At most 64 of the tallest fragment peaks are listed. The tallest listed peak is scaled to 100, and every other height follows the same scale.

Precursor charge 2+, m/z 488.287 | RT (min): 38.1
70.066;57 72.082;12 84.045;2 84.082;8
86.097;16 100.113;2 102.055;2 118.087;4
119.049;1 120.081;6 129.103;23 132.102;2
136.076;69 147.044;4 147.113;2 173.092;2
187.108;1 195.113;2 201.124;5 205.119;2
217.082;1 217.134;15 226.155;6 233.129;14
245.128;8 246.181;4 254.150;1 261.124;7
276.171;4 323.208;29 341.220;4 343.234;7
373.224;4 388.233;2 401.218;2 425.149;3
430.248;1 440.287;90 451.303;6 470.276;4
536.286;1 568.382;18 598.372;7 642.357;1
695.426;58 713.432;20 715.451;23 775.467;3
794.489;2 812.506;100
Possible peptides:
1) YPFKPPKV (0.99)
Monoisotopic mass: 974.5589 Da; Matched intensity: 83%; Cleavages seen: 7 of 7; Observed mass: 974.559 Da; Stretches of unproven order: none
Ions assigned: y1 +V 118.09, y2 +K 246.18, y3 +P 343.23, y4 +P 440.29, y5 +K 568.38, y6 +F 715.45, y7 +P 812.51, b2 +YP 261.12, b4 +FK 536.29, a2 233.13, int PP 195.11, int PF-CO 217.13, int KP 226.16, int PF 245.13, int FK 276.17, int KPP 323.21, int PFK 373.22, int KPPK 451.30, int PFKP 470.28, int PFKPPK 695.43, immonium P 70.07, immonium V 72.08, immonium K-NH3 84.08, immonium F 120.08, immonium Y 136.08

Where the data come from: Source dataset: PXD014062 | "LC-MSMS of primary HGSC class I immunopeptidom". Source species: Homo sapiens. Experimental condition: material: ovarian tumor tissue; clinical group: high-grade serous ovarian carcinoma; extract: MHC class I immunoprecipitated peptides (W6/32). Enzyme: none (no digestion step). The instrument used was Q Exactive HF.